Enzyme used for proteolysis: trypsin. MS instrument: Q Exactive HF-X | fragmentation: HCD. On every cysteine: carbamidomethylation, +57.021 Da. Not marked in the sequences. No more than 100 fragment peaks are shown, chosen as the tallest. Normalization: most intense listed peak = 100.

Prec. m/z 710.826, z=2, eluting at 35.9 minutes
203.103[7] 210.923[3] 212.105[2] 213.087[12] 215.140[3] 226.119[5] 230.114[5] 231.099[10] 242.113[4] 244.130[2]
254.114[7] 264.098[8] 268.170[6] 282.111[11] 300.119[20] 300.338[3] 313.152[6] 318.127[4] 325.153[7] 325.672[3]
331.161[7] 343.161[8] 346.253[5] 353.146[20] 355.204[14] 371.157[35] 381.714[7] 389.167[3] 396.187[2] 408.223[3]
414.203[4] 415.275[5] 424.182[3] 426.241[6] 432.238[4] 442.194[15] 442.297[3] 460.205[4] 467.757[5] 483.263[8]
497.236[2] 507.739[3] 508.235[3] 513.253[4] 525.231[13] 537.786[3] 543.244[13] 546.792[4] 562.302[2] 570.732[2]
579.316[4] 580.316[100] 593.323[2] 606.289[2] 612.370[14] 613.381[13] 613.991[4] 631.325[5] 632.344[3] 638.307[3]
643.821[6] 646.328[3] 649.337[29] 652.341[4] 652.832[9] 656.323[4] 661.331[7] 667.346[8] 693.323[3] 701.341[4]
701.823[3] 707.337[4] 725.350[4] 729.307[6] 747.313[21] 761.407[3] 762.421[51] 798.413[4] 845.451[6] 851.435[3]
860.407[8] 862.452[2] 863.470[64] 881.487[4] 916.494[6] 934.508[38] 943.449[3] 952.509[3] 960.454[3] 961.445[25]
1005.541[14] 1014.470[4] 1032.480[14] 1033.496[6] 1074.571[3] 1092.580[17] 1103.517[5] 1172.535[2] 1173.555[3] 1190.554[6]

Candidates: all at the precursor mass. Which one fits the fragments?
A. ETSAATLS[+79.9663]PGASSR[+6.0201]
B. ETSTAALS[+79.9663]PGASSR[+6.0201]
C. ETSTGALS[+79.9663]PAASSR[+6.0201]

Candidate A. Totals of matched b and y ions: 15 for A, 11 for B and 7 for C.

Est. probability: 0.99
Assignments: y2 at 268.170; y3 at 355.204; y4 at 426.241; y5 at 483.263; y6 at 580.316; y7 at 747.313; y8 at 860.407; y9 at 961.445; y10 at 1032.480; y11 at 1103.517; y12 at 1190.554; b2 at 231.099; b3 at 318.127; b4 at 389.167; b5 at 460.205; y6-H2O at 562.302; y7-H3PO4 at 649.337; y7-H2O at 729.307; y8-H3PO4 at 762.421; y8-H3PO4^2+ at 381.714; y9-H3PO4 at 863.470; y9-H3PO4^2+ at 432.238; y10-H3PO4 at 934.508; y10-H2O at 1014.470; y10-H3PO4^2+ at 467.757; y10-H2O^2+ at 507.739; y10-NH3^2+ at 508.235; y11-H3PO4 at 1005.541; y12-H3PO4 at 1092.580; y12-H2O at 1172.535; y12-H3PO4^2+ at 546.792; b2-H2O at 213.087; b3-H2O at 300.119; b4-H2O at 371.157; b5-H2O at 442.194; b6-H2O at 543.244; b7-H2O at 656.323; a2 at 203.103; parent-H2O^2+ at 701.823; internal SAA-H2O at 212.105; internal TL at 215.140; internal PGA at 226.119; internal SAA at 230.114; internal AAT at 244.130; internal PGAS at 313.152; internal TSAA at 331.161